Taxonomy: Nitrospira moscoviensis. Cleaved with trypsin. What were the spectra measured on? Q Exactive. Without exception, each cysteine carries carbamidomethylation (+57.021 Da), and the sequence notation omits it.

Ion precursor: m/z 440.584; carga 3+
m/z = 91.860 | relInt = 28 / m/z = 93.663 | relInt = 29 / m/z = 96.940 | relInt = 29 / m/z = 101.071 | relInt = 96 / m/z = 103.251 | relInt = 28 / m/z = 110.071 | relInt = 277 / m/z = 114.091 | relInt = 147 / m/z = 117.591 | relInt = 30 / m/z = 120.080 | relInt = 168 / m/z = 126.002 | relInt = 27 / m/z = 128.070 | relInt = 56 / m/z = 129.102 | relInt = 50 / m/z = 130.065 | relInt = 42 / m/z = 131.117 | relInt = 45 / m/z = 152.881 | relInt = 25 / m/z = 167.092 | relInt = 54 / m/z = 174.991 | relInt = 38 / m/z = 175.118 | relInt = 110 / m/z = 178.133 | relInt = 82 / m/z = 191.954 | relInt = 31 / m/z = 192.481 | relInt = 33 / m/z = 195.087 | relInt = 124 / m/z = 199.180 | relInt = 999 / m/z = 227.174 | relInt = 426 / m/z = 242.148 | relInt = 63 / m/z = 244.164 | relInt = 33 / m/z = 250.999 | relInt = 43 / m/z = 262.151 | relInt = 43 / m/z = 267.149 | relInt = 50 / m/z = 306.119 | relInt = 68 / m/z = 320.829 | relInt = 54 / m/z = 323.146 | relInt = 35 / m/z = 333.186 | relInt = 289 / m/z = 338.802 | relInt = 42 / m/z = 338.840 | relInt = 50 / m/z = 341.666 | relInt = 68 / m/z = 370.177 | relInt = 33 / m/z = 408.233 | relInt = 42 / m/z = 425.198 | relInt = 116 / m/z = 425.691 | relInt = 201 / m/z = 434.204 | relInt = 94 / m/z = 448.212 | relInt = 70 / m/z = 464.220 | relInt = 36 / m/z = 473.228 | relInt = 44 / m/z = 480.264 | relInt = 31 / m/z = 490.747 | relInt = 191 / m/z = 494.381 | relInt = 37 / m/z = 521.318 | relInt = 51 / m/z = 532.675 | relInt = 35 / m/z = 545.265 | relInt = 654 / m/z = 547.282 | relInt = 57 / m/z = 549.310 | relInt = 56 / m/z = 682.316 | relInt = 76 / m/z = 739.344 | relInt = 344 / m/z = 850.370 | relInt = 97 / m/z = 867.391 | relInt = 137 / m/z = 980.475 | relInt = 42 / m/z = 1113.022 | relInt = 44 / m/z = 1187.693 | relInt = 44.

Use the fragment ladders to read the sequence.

The precursor's neutral mass is 1318.730 Da, given m/z 440.584 and charge 3+.

The y series goes from the C-terminus, and its starting value is water plus a proton (19.018):
y1 175.118: +156.100 = R
y2 262.151: +87.033 = S
y3 333.186: +71.035 = A
y4 448.212: +115.026 = D
y5 545.265: +97.053 = P
y6 682.316: +137.051 = H
y7 739.344: +57.028 = G
y8 867.391: +128.047 = Q
y9 980.475: +113.084 = L/I
From: last y ion; to: whole peptide (MH+); difference: 339.26 = a gap, not read here

Reading, N- to C-terminus: {339.26}LQGHPDASR (unresolved stretches are given as masses). L stands for leucine or isoleucine, which have the same mass.

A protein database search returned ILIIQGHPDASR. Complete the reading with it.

ILI weighs 339.252, for the gap of 339.26.
Calculated mass 1318.736 Da; observed 1318.730 Da.

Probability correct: 99%
Peaks accounted for: 199.180 is a2 | 545.265 is y5 | 227.174 is b2 | 739.344 is y7 | 333.186 is y3 | 110.071 is imm(H) | 425.691 is y8-NH3^2 | 490.747 is y9^2 | 867.391 is y8 | 195.087 is internal GH | 425.198 is y8-H2O^2 | 175.118 is y1 | 850.370 is y8-NH3 | 101.071 is imm(Q) | 434.204 is y8^2 | 682.316 is y6 | 448.212 is y4 | 341.666 is y6^2 | 242.148 is internal IQ | 547.282 is y10^2 | 167.092 is internal GH-CO | 262.151 is y2 | 980.475 is y9 | 323.146 is internal QGH | 370.177 is y7^2